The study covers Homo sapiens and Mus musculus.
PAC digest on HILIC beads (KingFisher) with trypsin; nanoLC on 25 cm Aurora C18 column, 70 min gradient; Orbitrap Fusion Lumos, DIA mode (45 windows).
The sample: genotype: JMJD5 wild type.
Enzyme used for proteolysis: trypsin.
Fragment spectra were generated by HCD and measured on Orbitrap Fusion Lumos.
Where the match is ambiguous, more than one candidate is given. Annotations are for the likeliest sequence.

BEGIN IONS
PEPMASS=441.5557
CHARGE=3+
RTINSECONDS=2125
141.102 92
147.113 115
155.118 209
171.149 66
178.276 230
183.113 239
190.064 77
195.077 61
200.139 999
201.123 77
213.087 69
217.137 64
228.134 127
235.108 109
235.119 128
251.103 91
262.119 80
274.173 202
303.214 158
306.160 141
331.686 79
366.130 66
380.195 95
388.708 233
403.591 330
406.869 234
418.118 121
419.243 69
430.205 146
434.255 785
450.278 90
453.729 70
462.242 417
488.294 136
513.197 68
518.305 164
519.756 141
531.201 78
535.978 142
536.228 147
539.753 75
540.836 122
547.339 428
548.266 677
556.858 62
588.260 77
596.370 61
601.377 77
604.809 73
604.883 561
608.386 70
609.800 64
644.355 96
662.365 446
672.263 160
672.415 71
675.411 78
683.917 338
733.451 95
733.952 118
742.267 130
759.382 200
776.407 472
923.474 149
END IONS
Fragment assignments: 147.113 y1 +K, 303.214 y2 +R, 434.255 y3 +M, 547.339 y4 +I, 274.173 y4^2+, 662.365 y5 +D, 331.686 y5^2+, 776.407 y6 +N, 388.708 y6^2+, 923.474 y7 +F, 462.242 y7^2+, 519.756 y8^2+ +D, 548.266 y9^2+ +G, 604.809 y10^2+ +L, 228.134 b2 +NL, 644.355 y5-H2O, 759.382 y6-NH3, 380.195 y6-NH3^2+, 453.729 y7-NH3^2+, 539.753 y9-NH3^2+, 200.139 a2, 262.119 int(FN)
Possible identities:
- NLGDFNDIMRK | secure, 99%
Calculated mass: 1321.6449 Da | Bond coverage: 10 of 10 | Precursor neutral mass: 1321.645 Da